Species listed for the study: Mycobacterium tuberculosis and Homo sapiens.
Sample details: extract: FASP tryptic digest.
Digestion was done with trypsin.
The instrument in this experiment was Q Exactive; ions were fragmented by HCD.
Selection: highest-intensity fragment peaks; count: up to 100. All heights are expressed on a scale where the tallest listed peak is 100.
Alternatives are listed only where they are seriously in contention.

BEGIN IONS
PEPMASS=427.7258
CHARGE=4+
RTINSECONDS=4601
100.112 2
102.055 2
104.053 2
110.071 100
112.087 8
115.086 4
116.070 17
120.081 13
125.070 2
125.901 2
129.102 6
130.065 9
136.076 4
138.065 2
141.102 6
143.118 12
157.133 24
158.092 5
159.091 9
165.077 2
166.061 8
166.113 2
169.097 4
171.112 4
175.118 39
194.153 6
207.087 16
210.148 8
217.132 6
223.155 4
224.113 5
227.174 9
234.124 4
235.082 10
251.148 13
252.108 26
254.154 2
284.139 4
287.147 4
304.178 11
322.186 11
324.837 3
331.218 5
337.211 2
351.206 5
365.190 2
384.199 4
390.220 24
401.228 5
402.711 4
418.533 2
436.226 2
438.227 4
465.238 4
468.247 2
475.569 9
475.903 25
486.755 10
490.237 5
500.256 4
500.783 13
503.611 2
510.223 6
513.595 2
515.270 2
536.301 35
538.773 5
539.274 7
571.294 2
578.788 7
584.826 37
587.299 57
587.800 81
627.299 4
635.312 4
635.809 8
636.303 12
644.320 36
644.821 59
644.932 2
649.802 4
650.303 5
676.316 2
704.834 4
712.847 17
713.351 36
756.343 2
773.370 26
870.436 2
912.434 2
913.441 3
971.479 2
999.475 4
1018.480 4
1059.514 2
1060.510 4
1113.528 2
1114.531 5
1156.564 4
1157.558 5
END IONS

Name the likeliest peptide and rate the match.
1) VAIHNPFRPWWER (firm)

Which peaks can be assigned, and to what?
175.118 y(1), 490.237 y(3), 676.316 y(4), 773.370 y(5), 465.238 y(6)++, 538.773 y(7)++, 587.299 y(8)++, 644.320 y(9)++, 712.847 y(10)++, 475.569 y(10)+++, 171.112 b(2), 158.092 y(1)-NH3, 756.343 y(5)-NH3, 912.434 y(6)-NH3, 1059.514 y(7)-NH3, 1156.564 y(8)-NH3, 578.788 y(8)-NH3++, 635.312 y(9)-H2O++, 635.809 y(9)-NH3++, 143.118 a(2), 322.186 internal-AIH, 365.190 internal-IHN, 401.228 internal-PFR, 436.226 internal-AIHN, 515.270 internal-NPFR, 870.436 internal-PFRPWW, 102.055 immonium E, 110.071 immonium H, 112.087 immonium R-NH3, 120.081 immonium F, 159.091 immonium W, 587.800 y(8)++ iso1, 1157.558 y(8)-NH3 iso1